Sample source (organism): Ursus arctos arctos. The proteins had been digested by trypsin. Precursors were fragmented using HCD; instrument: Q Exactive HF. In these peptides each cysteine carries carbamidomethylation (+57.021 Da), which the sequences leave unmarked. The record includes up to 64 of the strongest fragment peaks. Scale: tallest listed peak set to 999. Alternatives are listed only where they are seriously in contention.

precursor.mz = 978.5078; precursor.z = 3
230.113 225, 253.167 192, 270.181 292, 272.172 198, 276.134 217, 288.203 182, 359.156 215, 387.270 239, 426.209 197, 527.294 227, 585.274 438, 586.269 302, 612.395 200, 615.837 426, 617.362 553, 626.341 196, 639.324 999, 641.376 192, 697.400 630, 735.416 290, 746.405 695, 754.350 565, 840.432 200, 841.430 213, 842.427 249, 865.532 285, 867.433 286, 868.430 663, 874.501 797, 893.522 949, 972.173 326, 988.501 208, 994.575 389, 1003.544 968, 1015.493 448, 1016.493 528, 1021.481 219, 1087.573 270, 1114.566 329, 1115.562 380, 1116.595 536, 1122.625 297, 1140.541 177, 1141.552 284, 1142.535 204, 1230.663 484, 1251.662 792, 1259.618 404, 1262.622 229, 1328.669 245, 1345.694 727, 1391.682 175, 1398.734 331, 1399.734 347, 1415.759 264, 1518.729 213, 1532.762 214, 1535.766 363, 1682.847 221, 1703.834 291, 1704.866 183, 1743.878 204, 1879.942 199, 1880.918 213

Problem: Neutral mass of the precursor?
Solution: From (m/z − 1.00728) × 3 we get 2932.502 Da.

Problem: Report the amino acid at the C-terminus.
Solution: Arginine (R)

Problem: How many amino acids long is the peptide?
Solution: Residues: 24.

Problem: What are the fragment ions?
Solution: y2 +LR at 288.20, y3 +V at 387.27, y5 +TE at 617.36, y6 +E at 746.41, y7 +K at 874.50, y8 +E at 1003.54, y10 +NL at 1230.66, y10++ at 615.84, y11 +D at 1345.69, y12 +W[Trp->Kynurenin] at 1535.77, y13 +F at 1682.85, b4 at 527.29, b6 +IG at 697.40, b8 +PV at 893.52, b9 +T at 994.58, b10 +Q at 1122.63, b11 +E at 1251.66, b11++ at 626.34, b12 +F at 1398.73, b14 +W[Trp->Kynurenin]D at 1703.83, y11-NH3 at 1328.67, y12-NH3 at 1518.73, y21-NH3++ at 1259.62, b2-NH3 at 253.17, int TQ at 230.11, int TQE at 359.16, b12 isotope at 1399.73

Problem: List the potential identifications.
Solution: LREQIGPVTQEFW[Trp->Kynurenin]DNLEKETEVLR 90%

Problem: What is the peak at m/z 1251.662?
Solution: Peak at m/z 1251.662, assigned b11: the first 11 residues (LREQIGPVTQE), charge 1+.

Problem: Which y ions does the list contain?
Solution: y2, y3, y5, y6, y7, y8, y10, y11, y12 and y13.